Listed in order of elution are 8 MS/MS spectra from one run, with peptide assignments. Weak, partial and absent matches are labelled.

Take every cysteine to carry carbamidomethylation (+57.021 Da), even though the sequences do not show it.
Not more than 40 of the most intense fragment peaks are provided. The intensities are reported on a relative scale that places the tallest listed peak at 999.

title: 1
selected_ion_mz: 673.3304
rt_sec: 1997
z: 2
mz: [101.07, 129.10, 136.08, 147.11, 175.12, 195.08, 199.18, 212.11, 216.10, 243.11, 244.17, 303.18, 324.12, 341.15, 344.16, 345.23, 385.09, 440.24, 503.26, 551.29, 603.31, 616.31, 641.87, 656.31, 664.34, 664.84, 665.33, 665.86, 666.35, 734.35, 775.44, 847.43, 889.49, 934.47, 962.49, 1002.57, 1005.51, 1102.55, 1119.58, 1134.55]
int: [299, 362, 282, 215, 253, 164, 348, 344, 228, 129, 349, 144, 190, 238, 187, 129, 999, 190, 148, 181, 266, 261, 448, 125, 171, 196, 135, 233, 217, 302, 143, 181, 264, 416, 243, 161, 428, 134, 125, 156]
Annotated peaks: 1005.51 (y8); 934.47 (y7); 212.11 (b2); 734.35 (y5); 101.07 (imm(Q)); 136.08 (imm(Y)); 603.31 (y4); 616.31 (y10^2); 175.12 (y1); 341.15 (b3); 324.12 (b3-NH3); 440.24 (y3); 847.43 (y6); 195.08 (b2-NH3); 1134.55 (y9); 503.26 (y8^2); 303.18 (y2)
Likeliest peptide: NPEASLMYHQR
Estimated probability: 99%
Lower-ranked matches: none found
Bonds covered: 10 of 10 | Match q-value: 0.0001

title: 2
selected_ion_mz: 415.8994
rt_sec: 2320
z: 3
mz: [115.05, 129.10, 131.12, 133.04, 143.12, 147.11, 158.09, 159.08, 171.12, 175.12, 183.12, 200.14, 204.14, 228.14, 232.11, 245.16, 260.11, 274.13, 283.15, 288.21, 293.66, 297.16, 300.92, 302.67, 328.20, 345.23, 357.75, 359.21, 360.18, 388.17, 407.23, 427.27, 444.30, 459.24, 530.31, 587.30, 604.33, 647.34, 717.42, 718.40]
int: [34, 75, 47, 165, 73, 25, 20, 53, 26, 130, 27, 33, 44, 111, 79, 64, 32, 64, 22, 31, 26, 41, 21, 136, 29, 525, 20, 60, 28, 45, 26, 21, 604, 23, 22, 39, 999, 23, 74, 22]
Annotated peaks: 159.08 (a2); 147.11 (y1); 530.31 (y9^2); 357.75 (y6^2)
Likeliest peptide: DATEDIKVNLK
Estimated probability: 90%
Lower-ranked matches: none found
Bonds covered: 3 of 10 | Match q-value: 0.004

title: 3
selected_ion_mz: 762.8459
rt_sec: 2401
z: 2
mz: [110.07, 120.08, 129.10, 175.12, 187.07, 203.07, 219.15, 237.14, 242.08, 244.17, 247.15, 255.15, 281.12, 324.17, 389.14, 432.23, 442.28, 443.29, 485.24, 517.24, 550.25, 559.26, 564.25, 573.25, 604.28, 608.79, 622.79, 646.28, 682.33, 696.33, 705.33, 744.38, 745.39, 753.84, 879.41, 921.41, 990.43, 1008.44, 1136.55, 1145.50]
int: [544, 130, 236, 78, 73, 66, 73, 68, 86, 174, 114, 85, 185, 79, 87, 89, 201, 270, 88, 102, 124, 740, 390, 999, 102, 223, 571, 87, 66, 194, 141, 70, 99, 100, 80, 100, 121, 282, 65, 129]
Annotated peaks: 573.25 (b10^2); 622.79 (b11^2); 110.07 (imm(H)); 564.25 (b10-H2O^2); 1008.44 (b9); 696.33 (b12^2); 281.12 (y2); 705.33 (y12^2); 120.08 (imm(F)); 1145.50 (b10); 990.43 (b9-H2O); 247.15 (internal VF); 604.28 (y5); 517.24 (y4); 921.41 (b8); 753.84 (p-H2O^2); 646.28 (b6); 389.14 (b4); 242.08 (b3-H2O); 879.41 (y7); 324.17 (internal SHV); 187.07 (internal GE); 219.15 (internal VF-CO); 237.14 (internal HV); 203.07 (b2); 1136.55 (y9)
Likeliest peptide: DSGEKEFQSHVFD
Estimated probability: 99%
Lower-ranked matches: none found
Bonds covered: 9 of 12 | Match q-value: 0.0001

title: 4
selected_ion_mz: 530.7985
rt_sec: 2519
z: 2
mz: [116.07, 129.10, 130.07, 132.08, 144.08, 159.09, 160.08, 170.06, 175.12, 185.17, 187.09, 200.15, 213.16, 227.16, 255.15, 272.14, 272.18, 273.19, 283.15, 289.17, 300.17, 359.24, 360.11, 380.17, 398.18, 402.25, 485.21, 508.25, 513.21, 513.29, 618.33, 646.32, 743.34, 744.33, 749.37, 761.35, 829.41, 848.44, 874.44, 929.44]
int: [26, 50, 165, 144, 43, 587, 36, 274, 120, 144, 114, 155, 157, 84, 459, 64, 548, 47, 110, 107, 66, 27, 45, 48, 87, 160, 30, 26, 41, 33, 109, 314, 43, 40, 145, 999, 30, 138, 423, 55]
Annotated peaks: 213.16 (b2); 749.37 (y7); 185.17 (a2); 848.44 (y8); 175.12 (y1); 618.33 (y6); 359.24 (y3)
Likeliest peptide: VLVMGSDIAR
Estimated probability: 90%
Lower-ranked matches: none found
Bonds covered: 5 of 9 | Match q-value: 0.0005
Apparently also in the isolation window: WLDDEINR (2+), giving 289.17 (y2); 300.17 (b2); 402.25 (y3); 646.32 (y5); 761.35 (y6); 874.44 (y7)

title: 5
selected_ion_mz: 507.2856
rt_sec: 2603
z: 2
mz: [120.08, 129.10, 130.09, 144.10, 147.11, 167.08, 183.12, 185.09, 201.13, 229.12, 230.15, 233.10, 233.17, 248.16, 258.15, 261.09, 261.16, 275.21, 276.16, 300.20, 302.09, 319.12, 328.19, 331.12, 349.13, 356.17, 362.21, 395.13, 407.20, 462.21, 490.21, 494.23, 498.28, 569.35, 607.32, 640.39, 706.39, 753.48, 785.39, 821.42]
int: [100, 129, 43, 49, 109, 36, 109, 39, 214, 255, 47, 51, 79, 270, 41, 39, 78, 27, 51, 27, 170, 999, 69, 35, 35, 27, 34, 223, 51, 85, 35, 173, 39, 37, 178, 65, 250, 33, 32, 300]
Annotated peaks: 129.10 (y1-H2O); 147.11 (y1); 120.08 (imm(F)); 640.39 (y5); 233.10 (a2); 130.09 (y1-NH3); 261.09 (b2); 498.28 (p-H2O^2); 569.35 (y4); 753.48 (y6); 356.17 (b3-H2O); 275.21 (y2)
Likeliest peptide: EMIAFFKK
Estimated probability: 90%
Lower-ranked matches: none found
Bonds covered: 5 of 7 | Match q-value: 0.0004

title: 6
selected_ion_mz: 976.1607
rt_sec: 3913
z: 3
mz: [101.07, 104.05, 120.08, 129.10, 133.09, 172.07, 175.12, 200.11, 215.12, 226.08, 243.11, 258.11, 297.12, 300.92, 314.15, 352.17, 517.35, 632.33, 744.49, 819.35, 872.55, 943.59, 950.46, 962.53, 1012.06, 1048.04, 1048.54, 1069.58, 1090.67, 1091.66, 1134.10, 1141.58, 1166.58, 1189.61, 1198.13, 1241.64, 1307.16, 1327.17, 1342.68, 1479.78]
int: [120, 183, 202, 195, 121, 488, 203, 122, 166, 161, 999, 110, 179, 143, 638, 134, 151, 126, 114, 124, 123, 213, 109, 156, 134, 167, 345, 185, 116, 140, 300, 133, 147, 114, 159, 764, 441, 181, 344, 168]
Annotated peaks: 243.11 (b3); 1241.64 (y22^2); 314.15 (b4); 172.07 (b2); 1307.16 (y23^2); 1342.68 (y24^2); 1134.10 (y20^2); 129.10 (y1-H2O); 1069.58 (y19^2); 104.05 (imm(M)); 297.12 (b4-NH3); 1479.78 (y13); 215.12 (a3); 226.08 (b3-NH3); 1198.13 (y21^2); 962.53 (y17^2); 1166.58 (y10); 1012.06 (y18^2); 632.33 (y6); 200.11 (internal GAA); 101.07 (imm(Q)); 1189.61 (y21-NH3^2); 258.11 (internal QE)
Likeliest peptide: NGAAMSQEDVTMVLSLIDKYQGVEEAK
Estimated probability: 90%
Lower-ranked matches: none found
Bonds covered: 12 of 26 | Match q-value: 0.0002

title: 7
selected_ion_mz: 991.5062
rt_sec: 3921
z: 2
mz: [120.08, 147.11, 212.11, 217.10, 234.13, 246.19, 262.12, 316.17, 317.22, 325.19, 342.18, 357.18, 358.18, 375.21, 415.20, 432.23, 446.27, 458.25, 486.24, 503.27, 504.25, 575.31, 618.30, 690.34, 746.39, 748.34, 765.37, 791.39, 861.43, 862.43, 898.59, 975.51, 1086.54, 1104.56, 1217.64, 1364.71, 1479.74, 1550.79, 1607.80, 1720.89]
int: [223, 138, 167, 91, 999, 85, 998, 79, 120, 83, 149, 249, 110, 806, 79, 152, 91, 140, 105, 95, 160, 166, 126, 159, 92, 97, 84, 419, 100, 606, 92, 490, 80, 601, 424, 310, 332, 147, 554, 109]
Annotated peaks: 234.13 (a2); 262.12 (b2); 375.21 (b3); 862.43 (y8); 1104.56 (y10); 1607.80 (y15); 975.51 (y9); 1217.64 (y11); 791.39 (y7); 1479.74 (y13); 1364.71 (y12); 357.18 (internal LGAD); 120.08 (imm(F)); 575.31 (y5); 690.34 (y6); 432.23 (b4); 1550.79 (y14); 147.11 (y1); 618.30 (b6); 317.22 (y3); 358.18 (b3-NH3); 1720.89 (y16); 486.24 (b5-NH3); 861.43 (b8-NH3); 748.34 (b7-NH3); 503.27 (b5); 446.27 (y4); 246.19 (y2); 765.37 (b7); 1086.54 (y10-H2O); 415.20 (b4-NH3)
Likeliest peptide: NFLGADFLELATDEEAVK
Estimated probability: 99%
Lower-ranked matches: none found
Bonds covered: 16 of 17 | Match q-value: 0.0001

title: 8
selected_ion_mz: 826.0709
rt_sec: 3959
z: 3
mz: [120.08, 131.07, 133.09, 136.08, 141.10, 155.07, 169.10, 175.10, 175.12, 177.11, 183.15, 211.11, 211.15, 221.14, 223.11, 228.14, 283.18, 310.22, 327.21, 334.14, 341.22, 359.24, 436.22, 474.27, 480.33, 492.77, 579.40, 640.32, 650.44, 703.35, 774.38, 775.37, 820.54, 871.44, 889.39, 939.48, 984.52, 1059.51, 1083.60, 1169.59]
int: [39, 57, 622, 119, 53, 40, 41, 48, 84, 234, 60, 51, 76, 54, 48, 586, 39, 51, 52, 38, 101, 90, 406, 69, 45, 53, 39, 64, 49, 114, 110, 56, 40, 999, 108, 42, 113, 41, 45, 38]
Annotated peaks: 136.08 (imm(Y)); 175.12 (y1); 640.32 (y5); 223.11 (a2); 939.48 (y7); 120.08 (imm(F)); 1169.59 (y9); 334.14 (b3-H2O)
Likeliest peptide: YSTEQYIQFFETIWAEHQR
Estimated probability: 60%
Lower-ranked matches: none found

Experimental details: Recorded for this sample: material: bacterial cells; medium: meat simulation medium; time: exponential growth phase. Proteolytic enzyme: trypsin. Mass spectrometer Q Exactive HF-X, fragmentation HCD.